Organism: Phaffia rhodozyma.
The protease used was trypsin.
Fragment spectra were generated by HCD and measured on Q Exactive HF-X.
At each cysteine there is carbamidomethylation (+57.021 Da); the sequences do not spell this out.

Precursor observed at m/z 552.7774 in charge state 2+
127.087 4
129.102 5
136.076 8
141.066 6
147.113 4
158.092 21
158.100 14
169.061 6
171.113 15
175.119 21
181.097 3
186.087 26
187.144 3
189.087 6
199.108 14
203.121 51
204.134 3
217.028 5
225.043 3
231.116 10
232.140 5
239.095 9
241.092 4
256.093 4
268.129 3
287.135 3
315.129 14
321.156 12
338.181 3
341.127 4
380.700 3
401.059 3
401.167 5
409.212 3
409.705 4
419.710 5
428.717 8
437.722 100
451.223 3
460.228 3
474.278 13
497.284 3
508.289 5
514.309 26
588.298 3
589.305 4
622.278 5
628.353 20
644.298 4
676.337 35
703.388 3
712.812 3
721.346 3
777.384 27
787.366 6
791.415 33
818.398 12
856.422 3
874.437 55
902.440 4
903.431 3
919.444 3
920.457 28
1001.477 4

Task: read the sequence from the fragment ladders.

A precursor at m/z 552.7774 with charge 2+ means a neutral mass of 1103.540 Da.

y ions read from the C-terminal end; the starting point is water plus a proton (19.018):
y1 175.119: +156.101 = R
y2 232.140: +57.021 = G
y 474.278: +242.138 = a gap that fits E + L/I, or K + N (order open)
y 589.305: +115.027 = D
y 676.337: +87.032 = S
y 777.384: +101.047 = T
y 874.437: +97.053 = P
Difference between MH+ and the last y ion: 230.11 = a gap that fits M + V (order open)

Reading, N- to C-terminus: [230.11]PTSD[242.138]GR (unresolved stretches are given as masses).

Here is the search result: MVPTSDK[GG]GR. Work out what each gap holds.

230.11 Da is MV, whose residues add up to 230.109.
242.138 Da is K[GG], whose residues add up to 242.138.
The peptide's calculated mass is 1103.539 Da.

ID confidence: 0.99
Fragment matches:
| m/z | ion |
|---|---|
| 158.09 | y1-NH3 |
| 171.11 | internal PT-CO |
| 175.12 | y1 |
| 181.10 | internal PT-H2O |
| 189.09 | internal TS |
| 199.11 | internal PT |
| 203.12 | a2 |
| 231.12 | b2 |
| 232.14 | y2 |
| 401.17 | internal PTSD |
| 428.72 | y7-H2O^2 |
| 437.72 | y7^2 |
| 474.28 | y3 |
| 589.31 | y4 |
| 676.34 | y5 |
| 777.38 | y6 |
| 856.42 | y7-H2O |
| 874.44 | y7 |